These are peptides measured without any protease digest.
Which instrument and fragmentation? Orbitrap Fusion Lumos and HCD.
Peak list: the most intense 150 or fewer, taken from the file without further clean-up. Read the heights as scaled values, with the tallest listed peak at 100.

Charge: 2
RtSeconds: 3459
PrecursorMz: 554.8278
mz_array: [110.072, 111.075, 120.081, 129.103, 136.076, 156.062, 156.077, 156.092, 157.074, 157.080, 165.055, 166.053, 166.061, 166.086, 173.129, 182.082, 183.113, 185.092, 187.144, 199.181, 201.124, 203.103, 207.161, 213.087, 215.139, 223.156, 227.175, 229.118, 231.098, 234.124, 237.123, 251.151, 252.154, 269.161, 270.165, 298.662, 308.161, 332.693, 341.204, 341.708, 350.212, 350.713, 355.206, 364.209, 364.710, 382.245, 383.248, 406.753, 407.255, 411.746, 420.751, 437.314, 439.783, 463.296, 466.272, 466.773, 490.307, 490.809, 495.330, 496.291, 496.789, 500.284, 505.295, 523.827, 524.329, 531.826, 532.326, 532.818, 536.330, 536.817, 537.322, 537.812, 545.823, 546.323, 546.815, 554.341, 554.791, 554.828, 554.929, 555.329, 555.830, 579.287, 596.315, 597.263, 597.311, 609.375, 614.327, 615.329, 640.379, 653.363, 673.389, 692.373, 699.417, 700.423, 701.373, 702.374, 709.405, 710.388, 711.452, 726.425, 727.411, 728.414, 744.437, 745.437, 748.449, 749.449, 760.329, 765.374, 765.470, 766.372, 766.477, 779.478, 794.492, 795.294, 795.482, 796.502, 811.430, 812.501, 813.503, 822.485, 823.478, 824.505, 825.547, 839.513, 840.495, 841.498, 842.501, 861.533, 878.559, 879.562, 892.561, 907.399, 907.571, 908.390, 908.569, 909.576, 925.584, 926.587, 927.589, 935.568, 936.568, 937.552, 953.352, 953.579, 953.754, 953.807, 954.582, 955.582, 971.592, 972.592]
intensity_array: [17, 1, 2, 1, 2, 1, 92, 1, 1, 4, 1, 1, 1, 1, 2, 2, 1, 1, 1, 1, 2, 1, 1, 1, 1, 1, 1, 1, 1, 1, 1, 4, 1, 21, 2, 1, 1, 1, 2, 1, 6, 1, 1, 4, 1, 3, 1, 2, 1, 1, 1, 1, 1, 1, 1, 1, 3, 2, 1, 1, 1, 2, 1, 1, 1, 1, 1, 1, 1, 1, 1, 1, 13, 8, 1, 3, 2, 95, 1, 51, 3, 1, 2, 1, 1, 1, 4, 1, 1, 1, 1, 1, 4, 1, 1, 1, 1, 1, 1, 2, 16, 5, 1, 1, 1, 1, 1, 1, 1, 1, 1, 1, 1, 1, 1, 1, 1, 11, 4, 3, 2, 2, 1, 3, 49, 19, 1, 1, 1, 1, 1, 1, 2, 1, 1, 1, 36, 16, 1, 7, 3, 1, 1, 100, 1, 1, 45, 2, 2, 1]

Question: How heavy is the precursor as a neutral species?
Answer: 1107.641 Da, where the mass equals 2 times (m/z − 1.00728).

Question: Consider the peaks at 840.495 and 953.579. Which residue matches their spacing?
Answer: The gap amounts to 113.084; the matching residue is leucine or isoleucine (L/I) at residue mass 113.084.

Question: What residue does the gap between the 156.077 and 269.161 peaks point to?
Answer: They sit 113.084 apart, and that matches leucine or isoleucine (L/I) (residue mass 113.084).

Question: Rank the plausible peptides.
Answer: ETIRNILLH (prob. 99%)

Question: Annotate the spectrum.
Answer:
| m/z | ion |
|---|---|
| 156.077 | y1 |
| 269.161 | y2 |
| 382.245 | y3 |
| 495.330 | y4 |
| 609.375 | y5 |
| 765.470 | y6 |
| 878.559 | y7 |
| 439.783 | y7(2+) |
| 490.307 | y8(2+) |
| 231.098 | b2 |
| 500.284 | b4 |
| 614.327 | b5 |
| 727.411 | b6 |
| 364.209 | b6(2+) |
| 840.495 | b7 |
| 420.751 | b7(2+) |
| 953.579 | b8 |
| 251.151 | y2-18 |
| 748.449 | y6-17 |
| 861.533 | y7-17 |
| 213.087 | b2-18 |
| 596.315 | b5-18 |
| 298.662 | b5-18(2+) |
| 709.405 | b6-18 |
| 710.388 | b6-17 |
| 355.206 | b6-18(2+) |
| 822.485 | b7-18 |
| 411.746 | b7-18(2+) |
| 935.568 | b8-18 |
| 203.103 | a2 |
| 699.417 | a6 |
| 812.501 | a7 |
| 925.584 | a8 |
| 545.823 | parent-18(2+) |
| 554.828 | parent(2+) |
| 187.144 | TI-28 internal |
| 199.181 | IL-28 internal |
| 215.139 | TI internal |
| 227.175 | IL internal |
| 110.072 | immonium H |
| 111.075 | immonium H+i |
| 157.080 | y1+i |
| 252.154 | y2-18+i |
| 270.165 | y2+i |
| 364.710 | b6(2+)+i |
| 383.248 | y3+i |
| 490.809 | y8(2+)+i |
| 546.323 | parent-18(2+)+i |
| 555.329 | parent(2+)+i |
| 555.830 | parent(2+)+2i |
| 615.329 | b5+i |
| 700.423 | a6+i |
| 728.414 | b6+i |
| 749.449 | y6-17+i |
| 766.477 | y6+i |
| 813.503 | a7+i |
| 841.498 | b7+i |
| 842.501 | b7+2i |
| 879.562 | y7+i |
| 926.587 | a8+i |
| 927.589 | a8+2i |
| 936.568 | b8-18+i |
| 954.582 | b8+i |
| 955.582 | b8+2i |

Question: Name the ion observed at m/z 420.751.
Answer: Ion: b7(2+). m/z: 420.751. Corresponds to the first 7 residues (ETIRNIL), charge 2+.

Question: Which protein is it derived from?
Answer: 2'-5'-oligoadenylate synthase 2 (OAS2, P29728), residues 274 to 282.

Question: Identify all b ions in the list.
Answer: b2, b4, b5, b6, b7 and b8.